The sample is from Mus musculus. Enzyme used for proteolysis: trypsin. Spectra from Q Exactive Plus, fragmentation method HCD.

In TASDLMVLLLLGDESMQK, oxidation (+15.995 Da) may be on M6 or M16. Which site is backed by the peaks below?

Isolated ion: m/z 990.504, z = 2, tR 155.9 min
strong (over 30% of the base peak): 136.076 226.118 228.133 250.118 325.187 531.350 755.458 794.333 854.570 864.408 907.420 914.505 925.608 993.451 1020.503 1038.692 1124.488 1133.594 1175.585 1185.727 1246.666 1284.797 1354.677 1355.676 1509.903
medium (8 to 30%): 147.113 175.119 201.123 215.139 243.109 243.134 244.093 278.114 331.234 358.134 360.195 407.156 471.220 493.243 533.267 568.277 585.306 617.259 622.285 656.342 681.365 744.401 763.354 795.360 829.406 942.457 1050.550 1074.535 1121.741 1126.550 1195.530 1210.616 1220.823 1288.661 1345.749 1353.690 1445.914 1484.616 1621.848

y7 at 794.333, y9 at 1020.503 and y11 at 1246.666: consistent with M6, not with M16. M6 is the site: TASDLM(+15.99)VLLLLGDESMQK.

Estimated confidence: 0.99
Matched peaks:
m/z 147.113: y1
m/z 493.243: y4
m/z 622.285: y5
m/z 794.333: y7
m/z 907.420: y8
m/z 1020.503: y9
m/z 1133.594: y10
m/z 1246.666: y11
m/z 1345.749: y12
m/z 617.259: b6-H2O
m/z 829.406: b8-H2O